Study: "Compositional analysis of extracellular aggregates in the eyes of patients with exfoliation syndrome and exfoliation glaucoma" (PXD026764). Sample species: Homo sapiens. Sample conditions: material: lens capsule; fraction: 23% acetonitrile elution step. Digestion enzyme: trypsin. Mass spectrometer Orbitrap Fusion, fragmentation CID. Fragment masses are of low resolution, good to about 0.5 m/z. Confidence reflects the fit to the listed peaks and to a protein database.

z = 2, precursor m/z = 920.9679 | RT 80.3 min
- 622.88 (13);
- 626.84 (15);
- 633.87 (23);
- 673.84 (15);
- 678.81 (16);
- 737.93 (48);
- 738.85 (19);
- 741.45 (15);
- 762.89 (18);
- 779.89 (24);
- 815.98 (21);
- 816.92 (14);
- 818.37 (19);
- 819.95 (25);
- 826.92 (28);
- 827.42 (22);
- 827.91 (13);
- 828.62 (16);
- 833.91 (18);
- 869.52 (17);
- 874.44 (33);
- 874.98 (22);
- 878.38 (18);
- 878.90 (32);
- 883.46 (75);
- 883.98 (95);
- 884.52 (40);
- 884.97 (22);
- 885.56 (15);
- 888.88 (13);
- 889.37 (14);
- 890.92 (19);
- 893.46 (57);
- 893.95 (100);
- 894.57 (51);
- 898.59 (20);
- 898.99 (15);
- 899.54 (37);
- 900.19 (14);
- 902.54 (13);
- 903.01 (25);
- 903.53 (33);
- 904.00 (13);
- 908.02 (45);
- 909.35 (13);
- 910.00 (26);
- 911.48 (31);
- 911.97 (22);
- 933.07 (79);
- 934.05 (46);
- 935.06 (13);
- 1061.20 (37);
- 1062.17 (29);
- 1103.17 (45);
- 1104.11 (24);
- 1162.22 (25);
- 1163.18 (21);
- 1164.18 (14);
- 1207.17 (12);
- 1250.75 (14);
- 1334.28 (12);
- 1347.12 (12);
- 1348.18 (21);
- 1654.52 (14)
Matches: none found